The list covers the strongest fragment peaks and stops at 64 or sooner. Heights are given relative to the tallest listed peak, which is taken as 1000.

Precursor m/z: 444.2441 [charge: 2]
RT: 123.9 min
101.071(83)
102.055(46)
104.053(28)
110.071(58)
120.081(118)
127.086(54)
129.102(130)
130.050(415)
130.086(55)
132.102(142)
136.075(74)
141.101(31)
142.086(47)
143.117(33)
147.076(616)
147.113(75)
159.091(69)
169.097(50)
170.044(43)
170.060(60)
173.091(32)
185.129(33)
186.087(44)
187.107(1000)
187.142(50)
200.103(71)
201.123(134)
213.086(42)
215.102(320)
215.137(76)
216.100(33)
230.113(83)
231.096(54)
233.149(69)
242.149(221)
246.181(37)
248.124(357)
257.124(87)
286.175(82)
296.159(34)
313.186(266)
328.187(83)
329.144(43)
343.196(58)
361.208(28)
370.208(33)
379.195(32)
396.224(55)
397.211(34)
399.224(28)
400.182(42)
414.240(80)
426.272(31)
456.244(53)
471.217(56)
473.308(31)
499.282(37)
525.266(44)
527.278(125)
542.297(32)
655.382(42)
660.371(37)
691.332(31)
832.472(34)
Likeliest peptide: DVIQALTQ - 0.99
Elemental formula: C38H66N10O14
Source protein: AP-3 complex subunit beta-2 (AP3B2, Q13367)
Residues: 1075-1082
Labelled peaks: y1 = 147.076 | y2 = 248.124 | y3 = 361.208 | b2 = 215.102 | b3 = 328.187 | b4 = 456.244 | b5 = 527.278 | y1-NH3 = 130.050 | y2-H2O = 230.113 | y2-NH3 = 231.096 | y3-H2O = 343.196 | y5-H2O = 542.297 | y6-H2O = 655.382 | a2 = 187.107 | AL internal = 185.129 | LT-CO internal = 187.142 | QA internal = 200.103 | LT internal = 215.137 | IQ internal = 242.149 | ALT internal = 286.175 | IQA internal = 313.186 | IQAL internal = 426.272 | imm(Q) = 101.071

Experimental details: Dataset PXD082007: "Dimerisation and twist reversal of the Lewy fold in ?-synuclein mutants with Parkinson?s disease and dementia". The sample is from Homo sapiens. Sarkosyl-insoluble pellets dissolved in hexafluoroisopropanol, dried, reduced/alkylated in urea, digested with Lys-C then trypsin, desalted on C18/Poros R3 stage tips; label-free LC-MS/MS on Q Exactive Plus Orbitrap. Peptides were produced with trypsin as the protease. Fragmentation was done with HCD.